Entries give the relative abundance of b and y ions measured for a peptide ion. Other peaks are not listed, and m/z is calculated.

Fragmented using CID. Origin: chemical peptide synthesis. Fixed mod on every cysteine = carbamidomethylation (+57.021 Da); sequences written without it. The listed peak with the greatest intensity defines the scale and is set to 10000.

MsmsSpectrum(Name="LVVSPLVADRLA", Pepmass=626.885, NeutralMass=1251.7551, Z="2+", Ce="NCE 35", ms2={203.139: (100, "y2"), 213.160: (2000, "b2"), 312.228: (1200, "b3"), 359.240: (600, "y3"), 399.260: (2000, "b4"), 427.758: (3401, "y8++"), 471.274: (1300, "y9++"), 474.267: (1500, "y4"), 496.313: (500, "b5"), 520.809: (2700, "y10++"), 525.819: (2200, "b10++"), 545.304: (3701, "y5"), 570.343: (300, "y11++"), 582.361: (5601, "b11++"), 609.397: (1801, "b6"), 644.373: (1899, "y6"), 708.465: (1700, "b7"), 757.457: (500, "y7"), 779.503: (800, "b8"), 854.509: (10000, "y8"), 894.529: (500, "b9"), 941.541: (6299, "y9"), 1040.610: (6099, "y10"), 1050.631: (1000, "b10")})

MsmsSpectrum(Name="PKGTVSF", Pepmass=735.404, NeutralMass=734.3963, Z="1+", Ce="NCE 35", ms2={226.155: (800, "b2"), 253.118: (500, "y2"), 283.176: (300, "b3"), 352.187: (200, "y3"), 384.224: (900, "b4"), 453.234: (600, "y4"), 483.293: (8599, "b5"), 510.256: (600, "y5"), 570.325: (10000, "b6"), 638.351: (1200, "y6")})

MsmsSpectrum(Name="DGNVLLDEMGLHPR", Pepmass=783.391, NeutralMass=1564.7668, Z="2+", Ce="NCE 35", ms2={272.172: (3799, "y2"), 287.099: (1300, "b3"), 386.167: (1700, "b4"), 409.231: (3899, "y3"), 477.727: (200, "y8++"), 499.251: (1500, "b5"), 522.315: (1100, "y4"), 534.269: (300, "y9++"), 579.336: (4600, "y5"), 590.811: (1500, "y10++"), 612.335: (900, "b6"), 640.345: (1700, "y11++"), 647.808: (200, "b12++"), 696.335: (200, "b13++"), 697.366: (1000, "y12++"), 710.377: (4500, "y6"), 725.877: (8799, "y13++"), 727.362: (1300, "b7"), 839.419: (6299, "y7"), 856.405: (600, "b8"), 954.446: (10000, "y8"), 987.445: (700, "b9"), 1044.467: (1100, "b10"), 1067.530: (9399, "y9"), 1157.551: (1700, "b11"), 1180.614: (7402, "y10"), 1279.683: (400, "y11"), 1294.610: (6899, "b12"), 1391.662: (300, "b13")})

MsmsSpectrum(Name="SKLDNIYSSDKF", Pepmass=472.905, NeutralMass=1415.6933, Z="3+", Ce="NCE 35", ms2={166.086: (1000, "y1"), 216.134: (100, "b2"), 292.140: (600, "y5++"), 336.190: (1000, "b6++"), 373.671: (1500, "y6++"), 409.208: (2000, "y3"), 417.721: (1400, "b7++"), 430.213: (300, "y7++"), 444.245: (100, "b4"), 461.237: (1700, "b8++"), 496.240: (400, "y4"), 504.753: (100, "b9++"), 544.748: (300, "y9++"), 558.288: (500, "b5"), 562.267: (200, "b10++"), 583.272: (1600, "y5"), 601.290: (100, "y10++"), 626.314: (10000, "b11++"), 671.372: (1200, "b6"), 746.336: (900, "y6")})

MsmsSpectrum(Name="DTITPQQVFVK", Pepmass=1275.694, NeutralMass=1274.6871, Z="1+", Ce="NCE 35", ms2={393.250: (200, "y3"), 492.318: (900, "y4"), 620.377: (900, "y5"), 656.325: (200, "b6"), 748.435: (300, "y6"), 784.384: (400, "b7"), 845.488: (10000, "y7"), 883.452: (1400, "b8"), 946.536: (2700, "y8"), 1030.520: (1000, "b9"), 1059.620: (800, "y9"), 1129.589: (1200, "b10"), 1160.667: (5200, "y10")})